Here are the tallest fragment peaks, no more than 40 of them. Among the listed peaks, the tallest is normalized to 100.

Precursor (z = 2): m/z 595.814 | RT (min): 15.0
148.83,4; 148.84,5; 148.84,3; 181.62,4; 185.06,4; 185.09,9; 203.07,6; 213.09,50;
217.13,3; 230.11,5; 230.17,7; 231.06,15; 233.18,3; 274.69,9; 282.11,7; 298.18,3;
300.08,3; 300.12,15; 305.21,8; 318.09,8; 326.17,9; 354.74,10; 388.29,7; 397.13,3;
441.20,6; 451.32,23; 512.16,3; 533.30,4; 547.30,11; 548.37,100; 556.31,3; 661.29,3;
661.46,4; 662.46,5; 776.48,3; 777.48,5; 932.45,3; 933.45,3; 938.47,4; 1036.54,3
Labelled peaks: int SP 185.09; a2 203.07; int PD 213.09; b2 231.06; int DSP-H2O 282.11; b3-H2O 300.08; int DSP 300.12; intact tag 305.21; b3 318.09; int PDL 326.17; b4-H2O 397.13; y1 451.32; b5-H2O 512.16; y2 548.37; y3 661.46; y4 776.48
Proposed peptides:
1. DDSPDLPK[+304.2071], high, 99%
Mods: a TMTpro tag on K8
Molecular formula: C45[13C]7H84N10[15N]2O19
Matched intensity: 70%
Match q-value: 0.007
Species: Bos taurus
Observed mass: 1189.613 Da
Stretches of unproven order: none

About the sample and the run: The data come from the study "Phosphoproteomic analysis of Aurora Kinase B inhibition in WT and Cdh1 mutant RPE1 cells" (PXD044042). The sample was sourced from Homo sapiens. Urea lysis, reduction/alkylation, LysC/trypsin digestion, TMT16 labelling, pooling, Fe-NTA phosphopeptide enrichment, StageTip desalting; hrMS2 on Orbitrap Eclipse (flow-through fractionated by basic reverse phase for RTS-SPS-MS3). Recorded for this sample: strain: RPE1; material: cells; tmt mix: wild type and Cdh1 mutant, barasertib and untreated. Digestion protease: trypsin. Instrument: Orbitrap Eclipse (fragmentation by HCD).